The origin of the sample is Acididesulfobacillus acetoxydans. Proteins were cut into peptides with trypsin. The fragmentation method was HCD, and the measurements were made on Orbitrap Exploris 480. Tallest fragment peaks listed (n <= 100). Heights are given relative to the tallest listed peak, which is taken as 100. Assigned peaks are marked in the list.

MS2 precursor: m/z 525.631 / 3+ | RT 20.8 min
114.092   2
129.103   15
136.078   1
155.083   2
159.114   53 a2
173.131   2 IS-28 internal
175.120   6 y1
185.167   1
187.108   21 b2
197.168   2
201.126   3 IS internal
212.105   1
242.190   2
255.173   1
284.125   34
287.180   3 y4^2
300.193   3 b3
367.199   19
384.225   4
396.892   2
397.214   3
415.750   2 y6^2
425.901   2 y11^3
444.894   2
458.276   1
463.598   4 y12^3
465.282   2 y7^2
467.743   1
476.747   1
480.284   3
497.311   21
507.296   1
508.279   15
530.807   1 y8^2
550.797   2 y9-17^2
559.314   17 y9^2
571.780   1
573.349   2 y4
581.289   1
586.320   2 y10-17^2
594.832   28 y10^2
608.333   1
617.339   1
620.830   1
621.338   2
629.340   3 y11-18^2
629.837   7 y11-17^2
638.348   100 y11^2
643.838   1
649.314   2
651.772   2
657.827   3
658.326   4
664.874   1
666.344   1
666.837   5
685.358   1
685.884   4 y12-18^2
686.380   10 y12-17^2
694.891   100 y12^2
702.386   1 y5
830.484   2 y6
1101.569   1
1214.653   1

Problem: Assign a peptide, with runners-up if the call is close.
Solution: {"SVISAGMVKELRER": 0.99}